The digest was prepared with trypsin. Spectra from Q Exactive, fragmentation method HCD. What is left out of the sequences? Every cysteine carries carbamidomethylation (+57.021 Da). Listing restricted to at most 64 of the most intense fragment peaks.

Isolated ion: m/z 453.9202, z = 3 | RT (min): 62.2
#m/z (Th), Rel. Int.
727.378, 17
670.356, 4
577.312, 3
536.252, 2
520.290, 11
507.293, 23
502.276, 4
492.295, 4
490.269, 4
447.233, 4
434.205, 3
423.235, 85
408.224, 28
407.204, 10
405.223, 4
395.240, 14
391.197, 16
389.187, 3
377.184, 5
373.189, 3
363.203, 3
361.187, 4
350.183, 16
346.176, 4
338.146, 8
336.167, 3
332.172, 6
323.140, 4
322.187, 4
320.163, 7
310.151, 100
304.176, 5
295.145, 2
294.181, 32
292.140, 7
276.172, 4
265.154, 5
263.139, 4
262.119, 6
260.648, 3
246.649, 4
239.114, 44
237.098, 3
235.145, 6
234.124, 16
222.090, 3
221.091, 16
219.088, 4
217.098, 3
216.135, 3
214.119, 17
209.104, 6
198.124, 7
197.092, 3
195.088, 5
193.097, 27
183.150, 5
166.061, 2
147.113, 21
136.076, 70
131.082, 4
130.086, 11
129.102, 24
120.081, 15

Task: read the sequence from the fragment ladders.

Precursor m/z = 453.9202, charge = 3+, neutral mass = 1358.739 Da.

The y series is read from the C-terminus and starts from water plus a proton (19.018):
y1 147.113: +128.095 = K
y2 294.181: +147.068 = F
y3 408.224: +114.043 = N
y4 507.293: +99.069 = V
y5 670.356: +163.063 = Y
y6 727.378: +57.022 = G
From the end of the y ladder to the whole peptide (MH+): 632.37 = an unassigned stretch

b series from the N-terminal end, starting value H+ (1.007):
b2 239.114: +238.107 = tentatively H + T, order unknown
b3 310.151: +71.037 = A
b4 423.235: +113.084 = L/I
b5 520.290: +97.055 = P

Between the cleavages of b 520.290 and y 727.378, by the precursor mass: 113.09 = L/I

Sequence with mass gaps: <238.107>ALPLGYVNFK. L stands for leucine or isoleucine, which have the same mass.

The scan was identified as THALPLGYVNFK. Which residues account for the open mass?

238.107 = TH (calculated 238.107)
Peptide mass: 1358.735 Da (calculated).

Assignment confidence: 0.99
Interpreted peaks:
b3: 310.151
b4: 423.235
imm. Y: 136.076
b2: 239.114
y2: 294.181
y3: 408.224
int(GY-CO): 193.097
y1-H2O: 129.102
y4: 507.293
y1: 147.113
y6: 727.378
int(VN): 214.119
int(NF-CO): 234.124
y3-NH3: 391.197
int(GY): 221.091
imm. F: 120.081
a4: 395.240
y1-NH3: 130.086
b5: 520.290
int(GYV): 320.163
b3-H2O: 292.140
int(NF): 262.119
int(YV-CO): 235.145
int(HA): 209.104
int(YVN): 377.184
y5: 670.356
int(YV): 263.139
a5: 492.295
int(HAL): 322.187
b5-H2O: 502.276
int(VNF): 361.187
b4-H2O: 405.223
y2-H2O: 276.172
y4-NH3: 490.269
int(GYVN): 434.205
b5++: 260.648